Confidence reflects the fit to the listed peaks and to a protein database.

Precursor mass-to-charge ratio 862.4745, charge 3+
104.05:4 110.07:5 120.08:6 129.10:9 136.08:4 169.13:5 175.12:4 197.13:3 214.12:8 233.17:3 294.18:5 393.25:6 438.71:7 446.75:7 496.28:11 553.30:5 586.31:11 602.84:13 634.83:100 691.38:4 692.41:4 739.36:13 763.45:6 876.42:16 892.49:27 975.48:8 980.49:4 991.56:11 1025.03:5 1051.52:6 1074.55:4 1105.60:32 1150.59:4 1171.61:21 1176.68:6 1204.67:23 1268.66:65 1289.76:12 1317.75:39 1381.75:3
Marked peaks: 104.05 is immonium M; 110.07 is immonium H; 120.08 is immonium F; 175.12 is y1; 197.13 is a2; 214.12 is internal VN; 294.18 is internal PPV; 393.25 is internal PPVV; 438.71 is y8++; 446.75 is b8++; 496.28 is b9++; 553.30 is b10++; 586.31 is y11++; 602.84 is b11++; 634.83 is y12++; 691.38 is y13++; 692.41 is b6; 739.36 is y7; 763.45 is b7; 876.42 is y8; 892.49 is b8; 975.48 is y9; 991.56 is b9; 1074.55 is y10; 1105.60 is b10; 1171.61 is y11; 1176.68 is a11; 1204.67 is b11; 1268.66 is y12; 1289.76 is a12; 1317.75 is b12; 1381.75 is y13
Possible sequences:
  [-17.0265]-QLRPLTAEVNVLPPVVHGSAMFAR, near certain
Modified residues: cyclisation to pyroglutamate on the N-terminus
Formula: C117H189N33O31S
Calculated mass: 2584.3948 Da
Precursor error: +2.7 ppm
Explained intensity: 92%
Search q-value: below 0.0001
From protein: Polyribonucleotide nucleotidyltransferase (pnp, B2UNA9)
Residues: 322-345
Protein's organism: Akkermansia muciniphila
Stretches of unproven order: Q1-T6, G18-A23

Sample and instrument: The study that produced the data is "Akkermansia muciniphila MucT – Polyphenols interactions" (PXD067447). The sample is from Akkermansia muciniphila ATCC BAA-835. Sample conditions: strain: MucT (ATCC BAA-835); material: cells; medium: basal medium; treatment: vehicle control; time: 21 h. enzyme=trypsin. Instrument: Orbitrap Exploris 480, HCD.